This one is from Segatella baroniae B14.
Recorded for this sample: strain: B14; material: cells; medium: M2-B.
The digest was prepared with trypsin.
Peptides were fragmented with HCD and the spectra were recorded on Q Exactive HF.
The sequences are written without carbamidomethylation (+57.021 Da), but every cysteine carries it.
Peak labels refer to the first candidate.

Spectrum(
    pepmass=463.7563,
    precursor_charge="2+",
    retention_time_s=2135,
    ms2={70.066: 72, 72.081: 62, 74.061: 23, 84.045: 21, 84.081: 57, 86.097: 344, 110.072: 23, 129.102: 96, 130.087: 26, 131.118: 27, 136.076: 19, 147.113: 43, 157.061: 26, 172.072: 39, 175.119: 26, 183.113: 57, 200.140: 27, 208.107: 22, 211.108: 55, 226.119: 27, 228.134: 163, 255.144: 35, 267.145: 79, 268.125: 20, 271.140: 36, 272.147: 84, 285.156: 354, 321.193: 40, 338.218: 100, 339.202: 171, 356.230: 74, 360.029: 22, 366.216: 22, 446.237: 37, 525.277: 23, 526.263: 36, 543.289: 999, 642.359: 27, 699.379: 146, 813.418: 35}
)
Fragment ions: 70.066 immonium P; 72.081 immonium V; 86.097 immonium L/I; 172.072 int NG; 175.119 y1; 200.140 a2; 211.108 b2-NH3; 228.134 b2; 255.144 y2-NH3; 267.145 b3-H2O; 271.140 int NGV; 272.147 y5 2+; 285.156 b3; 366.216 b4-H2O; 446.237 y4; 525.277 y5-H2O; 526.263 y5-NH3; 543.289 y5; 642.359 y6; 699.379 y7; 813.418 y8
Peptide call: LNGVPSSPR (confidence 0.99)
Chemical formula: C39H67N13O13 | Calculated monoisotopic mass: 925.4981 Da | Precursor mass error: -0.1 ppm | Intensity explained: 75% | Backbone bonds with an ion: 6 of 8 | Precursor neutral mass: 925.498 Da